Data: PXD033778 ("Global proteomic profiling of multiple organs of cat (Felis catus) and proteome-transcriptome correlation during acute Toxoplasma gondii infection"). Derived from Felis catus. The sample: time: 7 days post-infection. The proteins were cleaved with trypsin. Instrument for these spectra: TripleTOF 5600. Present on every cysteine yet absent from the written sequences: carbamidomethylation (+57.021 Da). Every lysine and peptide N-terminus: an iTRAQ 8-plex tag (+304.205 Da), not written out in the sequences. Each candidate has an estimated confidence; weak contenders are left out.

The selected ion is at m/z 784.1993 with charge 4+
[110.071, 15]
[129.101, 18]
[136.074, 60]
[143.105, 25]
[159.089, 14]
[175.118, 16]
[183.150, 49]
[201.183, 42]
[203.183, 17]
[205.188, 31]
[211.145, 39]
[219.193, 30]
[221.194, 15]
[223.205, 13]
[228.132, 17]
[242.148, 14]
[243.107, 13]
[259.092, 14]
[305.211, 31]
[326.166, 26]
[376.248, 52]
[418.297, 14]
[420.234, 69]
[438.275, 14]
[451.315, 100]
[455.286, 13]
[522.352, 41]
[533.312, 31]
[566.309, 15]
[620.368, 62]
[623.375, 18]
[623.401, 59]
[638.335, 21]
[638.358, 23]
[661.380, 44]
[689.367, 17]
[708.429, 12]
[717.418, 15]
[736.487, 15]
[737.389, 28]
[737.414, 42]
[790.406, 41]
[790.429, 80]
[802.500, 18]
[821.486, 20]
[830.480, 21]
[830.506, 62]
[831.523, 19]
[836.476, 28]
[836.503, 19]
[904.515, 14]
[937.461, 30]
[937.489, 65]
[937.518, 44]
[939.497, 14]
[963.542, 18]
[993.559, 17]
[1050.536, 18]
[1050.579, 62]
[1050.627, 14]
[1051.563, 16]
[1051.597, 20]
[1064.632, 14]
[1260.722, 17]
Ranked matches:
1) APFPLYALQVDPSAGLLIAAGGGGAAK, 90%
Chemical formula: C131[13C]14H233N35[15N]2O39
Monoisotopic mass: 3132.7797 Da
Explained intensity: 27%
Bonds covered: 8 of 26
Taxon: Felis catus
Observed mass: 3132.768 Da
Residues whose order the peaks leave open: P2-F3, A7-I18, A19-A25
Fragment matches:
ion	m/z
y1	451.315
b3	620.368
b5	830.506
immonium Y	136.074
b1	376.248
y2	522.352
cleaved tag	305.211
y9	963.542
b6	993.559
b4	717.418
internal AGL	242.148
b2-H2O	455.286
internal AGGG	243.107